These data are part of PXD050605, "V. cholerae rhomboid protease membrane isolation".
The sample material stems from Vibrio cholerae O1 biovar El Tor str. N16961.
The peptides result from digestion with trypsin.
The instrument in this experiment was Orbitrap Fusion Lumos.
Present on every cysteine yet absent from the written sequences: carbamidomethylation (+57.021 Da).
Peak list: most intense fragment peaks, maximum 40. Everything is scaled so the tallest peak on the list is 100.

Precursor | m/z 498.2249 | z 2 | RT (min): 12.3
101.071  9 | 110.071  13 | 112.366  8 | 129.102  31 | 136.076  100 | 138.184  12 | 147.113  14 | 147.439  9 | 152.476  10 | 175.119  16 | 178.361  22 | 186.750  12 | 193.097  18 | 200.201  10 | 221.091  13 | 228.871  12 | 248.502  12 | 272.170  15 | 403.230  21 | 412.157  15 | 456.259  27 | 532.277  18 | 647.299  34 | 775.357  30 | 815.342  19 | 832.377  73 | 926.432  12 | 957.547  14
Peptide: YGQDEVER (99%)
Chemical formula: C41H62N12O17
Share of listed intensity explained: 55%
Bond coverage: 6 of 7
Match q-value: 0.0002
From protein: Tellurite resistance protein-related protein (VC_0813, Q9KTS5)
Organism: Vibrio cholerae
Measured neutral mass: 994.435 Da
Order not fixed by the main ion series: V6-E7
Fragment assignments: 136.076 Imm-Y, 832.377 y7, 647.299 y5, 775.357 y6, 403.230 y3, 532.277 y4, 193.097 a2, 175.119 y1, 221.091 b2, 101.071 Imm-Q